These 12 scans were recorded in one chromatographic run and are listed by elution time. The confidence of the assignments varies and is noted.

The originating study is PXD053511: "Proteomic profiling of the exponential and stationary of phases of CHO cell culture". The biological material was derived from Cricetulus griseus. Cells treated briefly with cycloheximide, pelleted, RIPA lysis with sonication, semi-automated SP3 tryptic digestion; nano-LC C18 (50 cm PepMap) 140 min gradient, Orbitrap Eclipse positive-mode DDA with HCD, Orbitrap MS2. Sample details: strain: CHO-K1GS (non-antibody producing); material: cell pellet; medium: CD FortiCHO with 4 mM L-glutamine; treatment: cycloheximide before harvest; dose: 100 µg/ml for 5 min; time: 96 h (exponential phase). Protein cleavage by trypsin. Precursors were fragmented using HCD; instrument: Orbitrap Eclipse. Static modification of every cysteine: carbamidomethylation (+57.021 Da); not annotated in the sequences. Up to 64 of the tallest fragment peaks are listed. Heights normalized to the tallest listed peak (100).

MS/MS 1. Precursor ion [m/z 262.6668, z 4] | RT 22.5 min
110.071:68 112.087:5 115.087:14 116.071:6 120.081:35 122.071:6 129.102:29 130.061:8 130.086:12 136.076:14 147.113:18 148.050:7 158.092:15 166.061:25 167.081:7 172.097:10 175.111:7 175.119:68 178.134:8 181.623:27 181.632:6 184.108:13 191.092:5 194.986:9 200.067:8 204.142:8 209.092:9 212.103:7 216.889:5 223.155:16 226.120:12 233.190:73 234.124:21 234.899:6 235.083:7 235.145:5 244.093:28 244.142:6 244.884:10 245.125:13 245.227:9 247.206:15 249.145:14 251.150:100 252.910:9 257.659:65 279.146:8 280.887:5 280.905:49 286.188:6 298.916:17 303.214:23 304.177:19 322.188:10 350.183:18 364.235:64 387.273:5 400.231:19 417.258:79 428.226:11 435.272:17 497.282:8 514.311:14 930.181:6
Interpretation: LHLAVPNKR [high]
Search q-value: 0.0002
Fragment assignments: b2 251.15, y3 417.26, H immonium 110.07, y1 175.12, y4^2+ 257.66, b3 364.24, y2 303.21, y3-17 400.23, b4 435.27, a2 223.16, y1-17 158.09, y4-17^2+ 249.15, y4 514.31, int(PN-28) 184.11, int(HLA) 322.19, y4-17 497.28, int(PN) 212.10, y2-17 286.19, R-17 immonium 112.09

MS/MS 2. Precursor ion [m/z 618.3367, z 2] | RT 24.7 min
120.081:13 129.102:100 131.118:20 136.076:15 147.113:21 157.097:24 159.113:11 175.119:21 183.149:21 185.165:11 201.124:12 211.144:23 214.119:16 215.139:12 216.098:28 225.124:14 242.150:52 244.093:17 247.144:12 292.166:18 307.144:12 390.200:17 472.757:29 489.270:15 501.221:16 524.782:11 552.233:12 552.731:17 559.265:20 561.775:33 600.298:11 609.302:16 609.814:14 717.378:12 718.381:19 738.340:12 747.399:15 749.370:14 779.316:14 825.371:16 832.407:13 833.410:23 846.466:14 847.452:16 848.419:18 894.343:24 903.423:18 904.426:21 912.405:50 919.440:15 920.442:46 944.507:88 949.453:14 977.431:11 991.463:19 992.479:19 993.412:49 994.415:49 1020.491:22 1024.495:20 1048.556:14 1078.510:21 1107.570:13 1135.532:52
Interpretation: KYPSNTEGLVK [fairly high]
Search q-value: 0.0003
Fragment assignments: y1-18 129.10, y9 944.51, y9^2+ 472.76, y1 147.11, b2 292.17, y8 847.45, Y immonium 136.08, y10 1107.57
Further peaks fit a co-eluting peptide: VGGTSDVEVNEK [z=2] - b2 157.10, b3 214.12, y3 390.20, y4 489.27, y6 717.38, y7 832.41, y8 919.44, y9 1020.49

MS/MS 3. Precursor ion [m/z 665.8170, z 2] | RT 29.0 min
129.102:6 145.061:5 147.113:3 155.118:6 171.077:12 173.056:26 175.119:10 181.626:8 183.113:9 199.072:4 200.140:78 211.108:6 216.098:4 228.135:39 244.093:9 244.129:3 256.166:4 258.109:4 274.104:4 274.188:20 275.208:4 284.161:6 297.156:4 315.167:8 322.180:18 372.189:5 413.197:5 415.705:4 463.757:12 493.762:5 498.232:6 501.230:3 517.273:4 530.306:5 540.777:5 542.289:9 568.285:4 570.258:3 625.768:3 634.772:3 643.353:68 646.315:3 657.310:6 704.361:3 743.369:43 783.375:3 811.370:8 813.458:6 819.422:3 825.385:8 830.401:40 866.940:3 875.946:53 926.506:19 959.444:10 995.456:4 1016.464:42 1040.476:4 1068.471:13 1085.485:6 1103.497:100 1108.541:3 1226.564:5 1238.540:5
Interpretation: NLSGESPEQDVR [high]
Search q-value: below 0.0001
Fragment assignments: y10 1103.50, a2 200.14, y6 743.37, y9 1016.46, y7 830.40, b2 228.14, y2 274.19, y8 959.44, y1 175.12, int(QD) 244.09, b3 315.17, b2-17 211.11, y10-18 1085.49, b4 372.19, int(SG) 145.06, int(SGE) 274.10, y7^2+ 415.71, b3-18 297.16, int(QD-28) 216.10, int(EQ) 258.11, y4 517.27, b5 501.23, b6-18 570.26, y5 646.32

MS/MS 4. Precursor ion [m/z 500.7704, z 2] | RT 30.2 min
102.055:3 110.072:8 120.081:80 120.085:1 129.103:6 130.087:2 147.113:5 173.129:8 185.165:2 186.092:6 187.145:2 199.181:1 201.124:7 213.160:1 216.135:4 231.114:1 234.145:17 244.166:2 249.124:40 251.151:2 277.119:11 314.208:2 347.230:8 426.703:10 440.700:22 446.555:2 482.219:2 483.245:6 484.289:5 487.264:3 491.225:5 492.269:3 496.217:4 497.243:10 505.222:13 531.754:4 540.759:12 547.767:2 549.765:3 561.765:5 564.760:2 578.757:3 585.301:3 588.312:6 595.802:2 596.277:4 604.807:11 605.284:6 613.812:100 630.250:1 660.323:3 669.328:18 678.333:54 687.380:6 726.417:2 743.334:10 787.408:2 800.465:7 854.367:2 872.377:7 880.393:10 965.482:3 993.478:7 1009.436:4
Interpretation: SGEAEAPVLK [low]
Fragment assignments: y1-18 129.10, y1 147.11, E immonium 102.06, y1-17 130.09
Further peaks fit a co-eluting peptide: TVIVTPSQR [z=2] - b2 201.12, b3 314.21, y4 487.26, y5 588.31, y6 687.38, y7 800.47

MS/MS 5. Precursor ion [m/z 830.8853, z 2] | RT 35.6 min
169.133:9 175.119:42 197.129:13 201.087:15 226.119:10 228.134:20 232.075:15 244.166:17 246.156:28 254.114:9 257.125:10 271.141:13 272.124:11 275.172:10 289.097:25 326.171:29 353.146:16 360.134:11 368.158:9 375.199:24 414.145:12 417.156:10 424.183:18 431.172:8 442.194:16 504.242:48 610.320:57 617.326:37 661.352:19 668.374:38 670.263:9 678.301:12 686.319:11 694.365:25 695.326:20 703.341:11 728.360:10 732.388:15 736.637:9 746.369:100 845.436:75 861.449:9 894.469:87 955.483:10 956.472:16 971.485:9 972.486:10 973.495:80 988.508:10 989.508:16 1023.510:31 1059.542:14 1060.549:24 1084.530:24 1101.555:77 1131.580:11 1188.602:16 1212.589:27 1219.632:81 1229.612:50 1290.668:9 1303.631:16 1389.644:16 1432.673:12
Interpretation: EAACQQQVEIEEAR [high]
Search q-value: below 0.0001
Fragment assignments: y6 746.37, y8 973.50, y9 1101.56, y7 845.44, y10 1229.61, y4 504.24, y1 175.12, y5 617.33, y2 246.16, y10-17 1212.59, int(CQ) 289.10, y9-17 1084.53, y3 375.20, y11^2+ 695.33, y11 1389.64, y8-17 956.47, b2 201.09, int(AC) 232.08, b4-18 414.15, b3 272.12, y11-18^2+ 686.32, int(ACQ) 360.13, int(CQQ) 417.16, int(QQ) 257.13, y6-18 728.36, y8-18 955.48, b6-18 670.26, b3-18 254.11, int(AACQ) 431.17
Further peaks fit a co-eluting peptide: GAVEDGAAQQAGSLEQK [z=2] - b3 228.13, y2 275.17, y6 661.35, y7 732.39, y9 988.51, y10 1059.54

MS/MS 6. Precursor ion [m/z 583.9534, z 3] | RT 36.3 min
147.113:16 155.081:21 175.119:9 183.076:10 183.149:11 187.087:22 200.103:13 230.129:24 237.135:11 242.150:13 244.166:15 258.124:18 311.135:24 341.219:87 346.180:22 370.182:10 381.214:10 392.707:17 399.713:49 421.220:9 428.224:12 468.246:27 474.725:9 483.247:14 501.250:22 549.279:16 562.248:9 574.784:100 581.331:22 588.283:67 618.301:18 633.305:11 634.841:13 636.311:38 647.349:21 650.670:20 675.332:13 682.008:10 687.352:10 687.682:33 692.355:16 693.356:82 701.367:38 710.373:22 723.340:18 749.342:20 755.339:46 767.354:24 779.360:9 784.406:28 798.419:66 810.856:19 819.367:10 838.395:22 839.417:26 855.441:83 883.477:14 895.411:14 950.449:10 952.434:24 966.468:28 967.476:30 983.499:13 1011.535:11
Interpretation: SPHVQSMQGPLSCPPK [high]
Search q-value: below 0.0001
Fragment assignments: y3 341.22, y8 855.44, y5 588.28, y7 798.42, y7^2+ 399.71, y6 701.37, b6 636.31, y9-17 iso1 967.48, y9-17 966.47, b9 952.43, b7 767.35, y4 501.25, int(GP) 155.08, b7-18 749.34, b6-18 618.30, b5 549.28, y1 147.11, y2 244.17, b8 895.41, y9-18^2+ 483.25, y9 983.50, y8^2+ 428.22, int(HV) 237.14, b4 421.22

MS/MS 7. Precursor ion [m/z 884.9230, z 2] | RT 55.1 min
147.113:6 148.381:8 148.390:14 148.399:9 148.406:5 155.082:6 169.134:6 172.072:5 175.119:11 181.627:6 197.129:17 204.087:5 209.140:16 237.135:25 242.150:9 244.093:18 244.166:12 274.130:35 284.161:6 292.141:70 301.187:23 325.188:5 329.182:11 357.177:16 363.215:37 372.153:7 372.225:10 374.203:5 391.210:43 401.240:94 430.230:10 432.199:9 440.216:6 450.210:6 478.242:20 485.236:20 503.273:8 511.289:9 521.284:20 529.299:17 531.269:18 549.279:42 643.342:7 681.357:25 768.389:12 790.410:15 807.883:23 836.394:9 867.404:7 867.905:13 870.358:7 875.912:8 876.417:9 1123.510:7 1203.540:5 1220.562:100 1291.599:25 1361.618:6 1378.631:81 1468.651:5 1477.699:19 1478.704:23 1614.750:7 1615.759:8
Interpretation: GPHVSAPSMDFNVEGPK [high]
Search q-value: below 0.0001
Fragment assignments: y11 1220.56, y13 1378.63, b3 292.14, b4 391.21, b6 549.28, a4 363.22, b3-18 274.13, y12 1291.60, int(HV) 237.14, y3 301.19, y15^2+ 807.88, y14 iso1 1478.70, a6 521.28, b5 478.24, y14 1477.70, b6-18 531.27, y5 529.30, int(HV-28) 209.14, y7 790.41, y2 244.17, y4 430.23, y5-18 511.29, prec-18^2+ iso1 876.42, y15 iso1 1615.76, prec-18^2+ 875.91, y10 1123.51, y15 1614.75, y6 643.34, y1 147.11, y3-17 284.16, b2 155.08, b14 1468.65, y11-17 1203.54

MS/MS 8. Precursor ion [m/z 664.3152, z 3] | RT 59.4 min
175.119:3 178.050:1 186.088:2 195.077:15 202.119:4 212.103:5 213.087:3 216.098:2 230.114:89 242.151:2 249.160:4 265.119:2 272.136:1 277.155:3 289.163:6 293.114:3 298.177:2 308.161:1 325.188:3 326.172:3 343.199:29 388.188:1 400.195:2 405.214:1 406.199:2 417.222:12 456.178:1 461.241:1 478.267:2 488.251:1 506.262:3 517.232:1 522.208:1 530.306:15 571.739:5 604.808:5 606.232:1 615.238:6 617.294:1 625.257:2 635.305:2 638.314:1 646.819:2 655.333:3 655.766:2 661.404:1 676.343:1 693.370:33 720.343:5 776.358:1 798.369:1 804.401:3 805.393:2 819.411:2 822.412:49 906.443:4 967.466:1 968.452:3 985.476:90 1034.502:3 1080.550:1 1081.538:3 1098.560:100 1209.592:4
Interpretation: SQQYSSIYGASVSDEELK [fairly high]
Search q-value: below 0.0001
Fragment assignments: y6 720.34, y8 906.44, y10 1034.50, y7 819.41, b2 216.10, y12-18^2+ 646.82, b7-18 776.36
Further peaks fit a co-eluting peptide: TQLYEYLQNR [z=2] - y1 175.12, b2 230.11, y2 289.16, b3 343.20, y3 417.22, b4 506.26, y4 530.31, b5 635.31, y5 693.37, b6 798.37, y6 822.41, y7 985.48, y8 1098.56

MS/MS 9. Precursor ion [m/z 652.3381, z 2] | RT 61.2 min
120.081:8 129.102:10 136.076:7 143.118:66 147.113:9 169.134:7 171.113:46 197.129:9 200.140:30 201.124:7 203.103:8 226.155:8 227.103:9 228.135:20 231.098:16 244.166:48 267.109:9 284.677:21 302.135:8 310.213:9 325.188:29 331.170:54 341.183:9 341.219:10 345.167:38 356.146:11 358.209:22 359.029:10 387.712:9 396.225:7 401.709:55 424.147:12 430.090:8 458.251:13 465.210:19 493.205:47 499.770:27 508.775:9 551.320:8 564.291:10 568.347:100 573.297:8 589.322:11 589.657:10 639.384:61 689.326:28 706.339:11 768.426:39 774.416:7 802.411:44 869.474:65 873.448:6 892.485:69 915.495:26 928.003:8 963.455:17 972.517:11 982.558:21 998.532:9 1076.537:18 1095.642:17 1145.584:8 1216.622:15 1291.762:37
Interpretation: NILAWTTDNQK [fairly high]
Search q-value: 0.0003
Fragment assignments: a2 200.14, b2 228.14, y9 1076.54, y8 963.46, y6 706.34, b3 341.22, y1-18 129.10, y1 147.11
Further peaks fit a co-eluting peptide: VAPEEHPVLLTEAPLNPK [z=3] - b2 171.11, y2 244.17, y3 358.21, y5 568.35, y6 639.38, y7 768.43, y8 869.47, b9 972.52, y9 982.56, y10 1095.64, y12 1291.76

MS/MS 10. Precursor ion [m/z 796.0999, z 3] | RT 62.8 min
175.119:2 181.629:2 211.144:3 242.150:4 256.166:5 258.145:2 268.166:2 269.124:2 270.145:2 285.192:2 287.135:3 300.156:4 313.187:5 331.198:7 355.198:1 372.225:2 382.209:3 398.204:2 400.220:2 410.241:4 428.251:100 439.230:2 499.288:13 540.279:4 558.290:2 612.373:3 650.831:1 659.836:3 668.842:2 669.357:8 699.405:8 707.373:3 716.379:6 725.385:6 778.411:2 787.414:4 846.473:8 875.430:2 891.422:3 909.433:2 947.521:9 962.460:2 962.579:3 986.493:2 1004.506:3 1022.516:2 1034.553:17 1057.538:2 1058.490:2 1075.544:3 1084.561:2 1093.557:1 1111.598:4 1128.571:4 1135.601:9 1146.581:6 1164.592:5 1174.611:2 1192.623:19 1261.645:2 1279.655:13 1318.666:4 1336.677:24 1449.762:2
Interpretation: GKGHLLLAATPGLVEEMPPAQEK [low]
Fragment assignments: y18^2+ 947.52, y6 669.36, b22-18^2+ 1111.60, b10 962.58, y2-18 258.15, y9 1058.49
Further peaks fit a co-eluting peptide: AALGSGTSTFSLAPPSK [z=2] - b3 256.17, b4 313.19, y3 331.20, b5 400.22, y4 428.25, y5 499.29, b7 558.29, y6 612.37, y7 699.41, y8 846.47, y10 1034.55, b12 1093.56, y11 1135.60, b13 1164.59, y12 1192.62, b14 1261.65, y13 1279.66, y14 1336.68, y15 1449.76

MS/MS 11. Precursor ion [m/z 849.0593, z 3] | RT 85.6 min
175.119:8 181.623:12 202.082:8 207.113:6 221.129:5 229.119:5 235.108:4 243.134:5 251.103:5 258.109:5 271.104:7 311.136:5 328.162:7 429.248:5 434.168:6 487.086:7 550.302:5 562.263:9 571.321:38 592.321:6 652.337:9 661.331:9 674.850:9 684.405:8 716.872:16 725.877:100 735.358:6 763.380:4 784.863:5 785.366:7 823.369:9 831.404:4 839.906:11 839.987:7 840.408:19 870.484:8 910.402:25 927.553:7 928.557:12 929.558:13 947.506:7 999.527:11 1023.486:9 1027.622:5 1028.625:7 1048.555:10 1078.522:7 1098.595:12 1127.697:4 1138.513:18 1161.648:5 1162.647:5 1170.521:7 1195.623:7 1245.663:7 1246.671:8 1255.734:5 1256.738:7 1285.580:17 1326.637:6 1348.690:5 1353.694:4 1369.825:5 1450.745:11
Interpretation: SFQQAVEQDNLFDISTEEESTK [fairly high]
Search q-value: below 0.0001
Fragment assignments: y8 910.40, y10 1138.51, y11 1285.58, b5 562.26, b6 661.33, y7 823.37, y9 1023.49, a2 207.11, b2 235.11
Further peaks fit a co-eluting peptide: FTPGTFTNQIQAAFR [z=2] - y1 175.12, y5 592.32, y8 947.51, y9 1048.56, y10 1195.62, y12 1353.69, y13 1450.75

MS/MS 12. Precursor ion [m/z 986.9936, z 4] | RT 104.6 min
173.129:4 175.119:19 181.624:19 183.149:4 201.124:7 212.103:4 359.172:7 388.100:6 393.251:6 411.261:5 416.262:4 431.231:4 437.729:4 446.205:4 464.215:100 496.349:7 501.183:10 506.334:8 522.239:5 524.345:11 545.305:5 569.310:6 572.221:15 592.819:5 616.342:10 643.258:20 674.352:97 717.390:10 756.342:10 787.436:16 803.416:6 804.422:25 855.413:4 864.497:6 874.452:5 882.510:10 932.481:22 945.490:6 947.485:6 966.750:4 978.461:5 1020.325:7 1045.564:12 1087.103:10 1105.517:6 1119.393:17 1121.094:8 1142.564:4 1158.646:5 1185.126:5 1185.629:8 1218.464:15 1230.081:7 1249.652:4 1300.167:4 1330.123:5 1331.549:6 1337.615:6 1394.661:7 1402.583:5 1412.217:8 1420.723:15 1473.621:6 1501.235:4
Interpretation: FLCTPLAAACPSGTEQGDAAGERAELLLLQSTAEQLR [high]
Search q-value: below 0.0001
Fragment assignments: y7 804.42, y8 932.48, y1 175.12, y27^2+ 1420.72, y9 1045.56, y6 717.39, y5 616.34, y21^2+ 1121.09, y27-17^2+ 1412.22, y22^2+ iso1 1185.63, b9 945.49, b10 1105.52, b7 803.42, y27^3+ 947.49, b26^2+ 1337.62, y4 545.31, b8 874.45, y10 1158.65, y22^2+ 1185.13, b4 522.24, y3 416.26, y23^2+ 1249.65, y24^2+ 1300.17